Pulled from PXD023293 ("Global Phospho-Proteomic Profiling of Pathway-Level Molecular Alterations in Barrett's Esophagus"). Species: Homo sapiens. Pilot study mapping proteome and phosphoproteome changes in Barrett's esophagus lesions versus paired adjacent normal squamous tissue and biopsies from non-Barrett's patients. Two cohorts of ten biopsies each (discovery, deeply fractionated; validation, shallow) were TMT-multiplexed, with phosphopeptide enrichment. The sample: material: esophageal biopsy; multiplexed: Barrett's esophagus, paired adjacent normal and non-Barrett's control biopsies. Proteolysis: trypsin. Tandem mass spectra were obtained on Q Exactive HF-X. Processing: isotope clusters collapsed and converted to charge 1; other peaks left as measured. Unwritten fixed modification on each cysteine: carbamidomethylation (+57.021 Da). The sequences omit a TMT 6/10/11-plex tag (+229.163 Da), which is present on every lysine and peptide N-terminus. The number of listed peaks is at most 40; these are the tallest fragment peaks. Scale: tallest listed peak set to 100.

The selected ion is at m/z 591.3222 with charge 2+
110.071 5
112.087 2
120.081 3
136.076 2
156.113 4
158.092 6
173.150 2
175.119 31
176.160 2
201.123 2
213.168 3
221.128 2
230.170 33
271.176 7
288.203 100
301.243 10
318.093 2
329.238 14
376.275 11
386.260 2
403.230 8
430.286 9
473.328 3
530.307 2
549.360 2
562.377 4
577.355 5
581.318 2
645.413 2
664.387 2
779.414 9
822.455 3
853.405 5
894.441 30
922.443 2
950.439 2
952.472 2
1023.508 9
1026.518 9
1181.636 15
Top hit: VTFSDDIR
Probability: 99%
Error: +0.6 ppm
Share of listed intensity explained: 79%
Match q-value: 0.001
Source protein: Transmembrane protease serine 11A (TMPRSS11A, Q6ZMR5)
Taxon: Homo sapiens
Measured neutral mass: 1180.630 Da
Fragment ions: 112.087 imm R-NH3, 120.081 imm F, 158.092 y1-NH3, 175.119 y1, 230.170 intact tag, 271.176 y2-NH3, 288.203 y2, 301.243 a1, 318.093 internal SDD, 329.238 b1, 403.230 y3, 430.286 b2, 549.360 a3, 577.355 b3, 664.387 b4, 779.414 b5, 853.405 y7, 894.441 b6, 1181.636 precursor